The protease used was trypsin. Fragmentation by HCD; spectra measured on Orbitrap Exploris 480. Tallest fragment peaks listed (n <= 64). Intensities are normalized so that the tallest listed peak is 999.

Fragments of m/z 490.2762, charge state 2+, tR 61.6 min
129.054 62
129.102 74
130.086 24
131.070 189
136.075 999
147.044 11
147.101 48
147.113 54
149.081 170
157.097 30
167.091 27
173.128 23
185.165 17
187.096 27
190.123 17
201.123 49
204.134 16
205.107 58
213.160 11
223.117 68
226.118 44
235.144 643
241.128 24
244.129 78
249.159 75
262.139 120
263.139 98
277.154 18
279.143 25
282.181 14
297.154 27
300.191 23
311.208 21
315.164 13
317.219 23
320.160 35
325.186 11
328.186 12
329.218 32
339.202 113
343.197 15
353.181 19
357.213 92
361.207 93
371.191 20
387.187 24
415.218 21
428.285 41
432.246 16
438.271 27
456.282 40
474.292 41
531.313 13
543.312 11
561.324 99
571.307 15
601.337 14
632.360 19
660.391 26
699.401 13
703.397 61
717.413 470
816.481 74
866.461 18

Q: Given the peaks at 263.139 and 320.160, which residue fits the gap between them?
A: Subtraction gives 57.021, which matches the residue mass of glycine (G) (57.021).

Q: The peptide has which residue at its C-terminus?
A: Lysine, i.e. K.

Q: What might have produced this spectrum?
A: YVGVSLVDK (99%)

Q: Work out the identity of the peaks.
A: 136.075 immonium Y; 235.144 a2; 717.413 y7; 262.139 y2; 561.324 y5; 263.139 b2; 361.207 y3; 357.213 int GVSL; 244.129 y2-H2O; 129.102 y1-H2O; 816.481 y8; 147.113 y1; 201.123 int SL; 474.292 y4; 456.282 y4-H2O; 320.160 b3; 157.097 int VG; 660.391 y6; 130.086 y1-NH3; 300.191 int VSL; 173.128 int SL-CO; 415.218 int SLVD; 185.165 int LV-CO; 343.197 y3-H2O; 282.181 int VSL-H2O; 601.337 b6-H2O; 699.401 y7-H2O; 328.186 int LVD; 213.160 int LV; 543.312 y5-H2O

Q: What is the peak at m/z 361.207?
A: At m/z 361.207: y3, corresponding to the last 3 residues (VDK), charge 1+.